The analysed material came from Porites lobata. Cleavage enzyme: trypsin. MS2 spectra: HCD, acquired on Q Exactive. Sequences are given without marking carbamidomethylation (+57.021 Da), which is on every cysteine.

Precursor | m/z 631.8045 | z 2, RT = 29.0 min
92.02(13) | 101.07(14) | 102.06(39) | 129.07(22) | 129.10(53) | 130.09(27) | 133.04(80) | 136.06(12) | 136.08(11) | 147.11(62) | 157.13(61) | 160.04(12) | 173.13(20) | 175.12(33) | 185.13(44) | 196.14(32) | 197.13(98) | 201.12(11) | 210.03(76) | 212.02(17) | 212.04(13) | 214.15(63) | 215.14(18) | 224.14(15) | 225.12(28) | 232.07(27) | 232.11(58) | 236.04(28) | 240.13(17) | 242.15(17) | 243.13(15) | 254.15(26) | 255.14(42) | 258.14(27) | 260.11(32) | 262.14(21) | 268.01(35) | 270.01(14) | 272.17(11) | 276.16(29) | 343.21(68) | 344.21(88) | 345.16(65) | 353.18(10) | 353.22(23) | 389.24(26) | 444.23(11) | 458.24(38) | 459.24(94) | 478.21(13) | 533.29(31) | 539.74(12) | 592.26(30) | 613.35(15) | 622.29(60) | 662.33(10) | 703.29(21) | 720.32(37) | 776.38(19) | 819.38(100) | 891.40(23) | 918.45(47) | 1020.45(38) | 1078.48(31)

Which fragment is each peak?
y1 +K 147.11 | y2 +D 262.14 | y4 +TD 478.21 | y5 +N 592.26 | y6 +Q 720.32 | y7 +V 819.38 | y8 +V 918.45 | y9 +C 1078.48 | y9^2+ 539.74 | b2 +LA 185.13 | b3 +C 345.16 | b4 +V 444.23 | y1-H2O 129.10 | y1-NH3 130.09 | y6-NH3 703.29 | a2 157.13 | imm(Q) 101.07 | imm(C(cam)) 133.04

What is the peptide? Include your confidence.
LACVVQNTDDK
Conf.: 99%
Likely co-fragmented peptide: QIEDNEGSLEK/2 at m/z 631.30, with b2 242.15 | y2 276.16 | y3 389.24 | y5 533.29 | y6 662.33 | y7 776.38 | y8 891.40 | y9 1020.45